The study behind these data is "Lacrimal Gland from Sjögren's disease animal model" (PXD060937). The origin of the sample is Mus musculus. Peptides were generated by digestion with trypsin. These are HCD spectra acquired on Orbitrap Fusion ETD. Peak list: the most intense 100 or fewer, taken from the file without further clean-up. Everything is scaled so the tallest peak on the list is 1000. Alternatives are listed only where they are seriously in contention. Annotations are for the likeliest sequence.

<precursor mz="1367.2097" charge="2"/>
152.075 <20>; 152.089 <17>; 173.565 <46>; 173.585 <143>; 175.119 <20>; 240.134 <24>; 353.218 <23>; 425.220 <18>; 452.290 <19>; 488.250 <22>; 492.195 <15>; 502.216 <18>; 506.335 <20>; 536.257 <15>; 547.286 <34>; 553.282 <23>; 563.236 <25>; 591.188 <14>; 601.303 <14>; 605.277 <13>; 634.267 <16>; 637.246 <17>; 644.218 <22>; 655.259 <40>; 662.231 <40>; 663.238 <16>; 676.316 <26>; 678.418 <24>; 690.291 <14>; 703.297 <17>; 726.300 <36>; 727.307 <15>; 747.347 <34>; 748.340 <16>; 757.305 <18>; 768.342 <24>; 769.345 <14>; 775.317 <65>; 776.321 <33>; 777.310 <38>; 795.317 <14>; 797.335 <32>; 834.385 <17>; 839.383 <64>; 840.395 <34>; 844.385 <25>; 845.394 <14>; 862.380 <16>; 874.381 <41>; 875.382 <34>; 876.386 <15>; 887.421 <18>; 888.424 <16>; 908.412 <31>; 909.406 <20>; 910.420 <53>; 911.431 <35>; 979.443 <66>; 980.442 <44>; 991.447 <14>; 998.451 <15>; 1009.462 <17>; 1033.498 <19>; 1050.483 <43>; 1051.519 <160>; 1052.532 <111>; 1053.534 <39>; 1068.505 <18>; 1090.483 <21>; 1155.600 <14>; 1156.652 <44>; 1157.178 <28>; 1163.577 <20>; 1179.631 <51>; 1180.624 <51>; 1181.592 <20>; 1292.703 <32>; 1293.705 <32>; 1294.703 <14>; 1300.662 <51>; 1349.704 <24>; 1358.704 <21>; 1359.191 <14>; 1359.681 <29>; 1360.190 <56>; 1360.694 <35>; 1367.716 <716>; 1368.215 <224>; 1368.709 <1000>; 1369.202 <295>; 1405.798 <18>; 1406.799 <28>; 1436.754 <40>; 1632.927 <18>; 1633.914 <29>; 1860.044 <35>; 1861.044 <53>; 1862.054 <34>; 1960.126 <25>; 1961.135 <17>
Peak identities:
PAA internal 240.134
PAAL internal 353.218
y3 425.220
PAALV internal 452.290
y4-NH3 536.257
y4 553.282
b6 591.188
b7-H2O 644.218
b7 662.231
b7 isotope 663.238
b8-H2O 757.305
b8 775.317
b8 isotope 776.321
b9 874.381
b9 isotope 875.382
b9 2nd isotope 876.386
y9-H2O 1033.498
y9 1051.519
y10 1179.631
y11 1292.703
y11 isotope 1293.705
y11 2nd isotope 1294.703
parent-NH3++ 1358.704
y12 1405.798
y12 isotope 1406.799
y14 1632.927
y17 1860.044
y17 isotope 1861.044
y17 2nd isotope 1862.054
Leading candidate: SGEC[Methylthio]PAALVGGINLLLKPNTSVQFMK
Assignment confidence: 0.99
Modified residues: methylthio (MMTS) blocking on C4; Formula: C120H201N31O35S3; Calculated monoisotopic mass: 2732.4064 Da; Mass error: -0.5 ppm; Intensity explained: 18%; Bonds covered: 11 of 25; Protein's organism: Mus musculus; Order taken from the database: S1-A6, G10-I12, N13-L14, P18-V22, F24-K26